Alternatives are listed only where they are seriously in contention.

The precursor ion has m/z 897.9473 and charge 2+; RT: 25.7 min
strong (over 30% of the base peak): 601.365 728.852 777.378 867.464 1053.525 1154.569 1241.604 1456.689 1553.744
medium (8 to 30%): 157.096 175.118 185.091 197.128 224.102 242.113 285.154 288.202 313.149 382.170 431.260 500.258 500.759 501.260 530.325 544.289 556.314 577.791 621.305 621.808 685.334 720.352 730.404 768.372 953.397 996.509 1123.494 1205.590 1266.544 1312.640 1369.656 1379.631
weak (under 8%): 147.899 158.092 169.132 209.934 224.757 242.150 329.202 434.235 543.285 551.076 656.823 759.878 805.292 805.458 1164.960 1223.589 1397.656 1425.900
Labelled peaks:
mz,ion
157.096,int PS-CO
158.092,y1-NH3+
169.132,int VP-CO
175.118,y1+
185.091,int PS
197.128,int VP
224.102,int PSG-H2O
242.113,int PSG
242.150,b3+
288.202,y2+
313.149,int PSGA
431.260,y3+
530.325,y4+
577.791,y10++
601.365,y5+
621.305,y11++
621.808,y11++ iso1
656.823,y12++
685.334,y13++
728.852,y14++
730.404,y6+
768.372,y15-H2O++
777.378,y15++
867.464,y7+
996.509,y8+
1053.525,y9+
1154.569,y10+
1223.589,y11-H2O+
1241.604,y11+
1312.640,y12+
1369.656,y13+
1456.689,y14+
1553.744,y15+
Likeliest peptide: AAVPSGASTGEHEAVE(+14.02)LR
Chance of being right: 90%
Competing matches: none found
Calculated monoisotopic mass: 1793.8908 Da
Precursor error: -6.0 ppm
Explained intensity: 78%
Bonds covered: 15 of 17
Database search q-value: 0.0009
Organism: Flavobacterium johnsoniae
Neutral mass: 1793.880 Da

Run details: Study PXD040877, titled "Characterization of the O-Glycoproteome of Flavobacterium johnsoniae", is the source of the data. The sample was obtained from Flavobacterium johnsoniae UW101. Sample conditions: strain: UW101; material: soluble fraction; extract: SDS-PAGE gel bands, trypsin digest. Peptides were generated by digestion with trypsin. The data come from Orbitrap Fusion Lumos.